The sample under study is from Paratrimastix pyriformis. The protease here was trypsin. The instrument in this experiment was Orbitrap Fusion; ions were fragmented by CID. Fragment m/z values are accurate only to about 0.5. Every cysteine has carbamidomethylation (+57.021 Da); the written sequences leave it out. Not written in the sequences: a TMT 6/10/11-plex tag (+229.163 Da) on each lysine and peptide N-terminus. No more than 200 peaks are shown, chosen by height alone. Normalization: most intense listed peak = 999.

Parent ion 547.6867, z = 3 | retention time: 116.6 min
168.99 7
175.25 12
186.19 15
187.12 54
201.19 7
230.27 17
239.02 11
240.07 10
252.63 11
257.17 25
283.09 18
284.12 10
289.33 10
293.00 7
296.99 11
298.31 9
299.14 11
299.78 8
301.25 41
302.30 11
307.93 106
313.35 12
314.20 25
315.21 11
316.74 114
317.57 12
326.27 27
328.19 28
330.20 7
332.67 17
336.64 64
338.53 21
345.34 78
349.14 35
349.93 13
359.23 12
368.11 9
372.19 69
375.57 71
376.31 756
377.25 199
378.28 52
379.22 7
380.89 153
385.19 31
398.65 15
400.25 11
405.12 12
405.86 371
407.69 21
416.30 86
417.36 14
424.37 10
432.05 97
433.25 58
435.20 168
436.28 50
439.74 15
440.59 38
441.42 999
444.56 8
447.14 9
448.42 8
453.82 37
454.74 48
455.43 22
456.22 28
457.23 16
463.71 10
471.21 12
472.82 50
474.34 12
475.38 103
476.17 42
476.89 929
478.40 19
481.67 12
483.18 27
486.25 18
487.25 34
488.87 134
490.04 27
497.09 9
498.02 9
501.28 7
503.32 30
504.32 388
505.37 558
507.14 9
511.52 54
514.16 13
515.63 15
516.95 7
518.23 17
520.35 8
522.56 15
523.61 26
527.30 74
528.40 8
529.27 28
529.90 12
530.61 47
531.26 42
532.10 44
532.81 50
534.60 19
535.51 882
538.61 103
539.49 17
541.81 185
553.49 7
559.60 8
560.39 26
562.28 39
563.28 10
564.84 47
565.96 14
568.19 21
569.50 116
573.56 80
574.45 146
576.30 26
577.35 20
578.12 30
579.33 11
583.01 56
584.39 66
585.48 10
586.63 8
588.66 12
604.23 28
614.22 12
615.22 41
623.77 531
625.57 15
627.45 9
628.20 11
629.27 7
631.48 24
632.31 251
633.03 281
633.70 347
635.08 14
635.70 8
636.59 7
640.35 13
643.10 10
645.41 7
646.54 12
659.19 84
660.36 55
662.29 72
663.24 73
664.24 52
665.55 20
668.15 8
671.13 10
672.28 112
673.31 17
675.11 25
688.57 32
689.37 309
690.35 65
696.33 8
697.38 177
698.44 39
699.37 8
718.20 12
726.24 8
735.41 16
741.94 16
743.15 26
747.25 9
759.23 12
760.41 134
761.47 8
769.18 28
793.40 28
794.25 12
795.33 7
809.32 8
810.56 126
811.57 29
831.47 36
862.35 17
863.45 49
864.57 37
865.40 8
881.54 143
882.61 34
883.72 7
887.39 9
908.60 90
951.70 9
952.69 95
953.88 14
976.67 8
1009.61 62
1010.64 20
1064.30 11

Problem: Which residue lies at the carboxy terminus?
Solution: The residue is lysine (K).

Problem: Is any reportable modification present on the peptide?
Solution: No modifications to list.

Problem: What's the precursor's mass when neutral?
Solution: The calculation (m/z − 1.00728) × 3 returns 1640.038 Da.

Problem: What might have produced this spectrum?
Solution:
1. AVALILAAGQQK, probability 0.99

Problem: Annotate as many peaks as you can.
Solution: 301.25 is b1, 316.74 is y3^2, 372.19 is a2, 376.31 is y1, 377.25 is y1 13C, 380.89 is y5^2, 405.86 is b6^2, 416.30 is y6^2, 441.42 is b7^2, 472.82 is y7^2, 476.89 is b8^2, 487.25 is y2-NH3, 504.32 is y2, 505.37 is b9^2, 529.27 is y8^2, 541.81 is precursor-H2O^3, 569.50 is b10^2, 584.39 is b4, 585.48 is b4 13C, 632.31 is y3, 633.70 is b11^2, 672.28 is y4-NH3, 673.31 is y4-NH3 13C, 689.37 is y4, 690.35 is y4 13C, 697.38 is b5, 698.44 is b5 13C, 760.41 is y5, 761.47 is y5 13C, 810.56 is b6, 811.57 is b6 13C, 831.47 is y6, 881.54 is b7, 882.61 is b7 13C, 952.69 is b8, 953.88 is b8 13C, 1009.61 is b9, 1010.64 is b9 13C

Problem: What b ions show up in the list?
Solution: b1, b4, b5, b6, b7, b8, b9, b10 and b11.

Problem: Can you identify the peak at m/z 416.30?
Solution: m/z 416.30: y6^2, the last 6 residues (AAGQQK), charge 2+.

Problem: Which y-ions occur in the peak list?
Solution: y1, y2, y3, y4, y5, y6, y7 and y8.

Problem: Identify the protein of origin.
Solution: Glucosamine-6-phosphate deaminase 1 (PAPYR_3177, A0ABQ8USP2), residues 284 to 295.